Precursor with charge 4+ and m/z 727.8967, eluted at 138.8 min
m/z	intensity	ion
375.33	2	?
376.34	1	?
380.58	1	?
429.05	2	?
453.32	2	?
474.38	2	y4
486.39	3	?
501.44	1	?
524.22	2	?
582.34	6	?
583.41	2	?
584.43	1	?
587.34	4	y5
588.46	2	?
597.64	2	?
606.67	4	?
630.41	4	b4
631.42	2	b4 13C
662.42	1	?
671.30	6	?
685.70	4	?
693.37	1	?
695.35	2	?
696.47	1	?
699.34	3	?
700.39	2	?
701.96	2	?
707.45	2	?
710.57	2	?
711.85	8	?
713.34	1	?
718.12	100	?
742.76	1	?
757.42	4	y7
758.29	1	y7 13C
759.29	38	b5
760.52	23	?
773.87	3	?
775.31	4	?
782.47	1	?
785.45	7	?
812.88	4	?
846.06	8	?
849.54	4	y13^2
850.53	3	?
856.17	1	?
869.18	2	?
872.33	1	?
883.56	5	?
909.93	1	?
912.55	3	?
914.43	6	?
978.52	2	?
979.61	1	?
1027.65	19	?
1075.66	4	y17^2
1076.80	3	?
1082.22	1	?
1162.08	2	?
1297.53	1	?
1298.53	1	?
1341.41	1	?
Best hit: [+229.1629]-SPSEEPPEEEIPK[+229.1629]EDGILVLSR
How sure: 0.99
Elemental formula: C122[13C]8H212N28[15N]2O44
Precursor mass error: +3.2 ppm
Bonds covered: 6 of 21
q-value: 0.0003
Species: Homo sapiens
Order not fixed by the main ion series: S1-E4, P6-E9, E10-D15, G16-I17, V19-R22

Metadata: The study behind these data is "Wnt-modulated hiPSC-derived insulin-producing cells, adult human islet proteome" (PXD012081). The biological source of the sample is Homo sapiens. Sample details: run type: fraction series; material: hiPSC-derived pancreatic endocrine cells and adult pancreatic islets (mixed in TMT pool); extract: basic pH reversed-phase peptide fraction. The protease here was trypsin. The measurements used Orbitrap Fusion as the mass spectrometer and CID for fragmentation. Fragment m/z values are accurate only to about 0.5.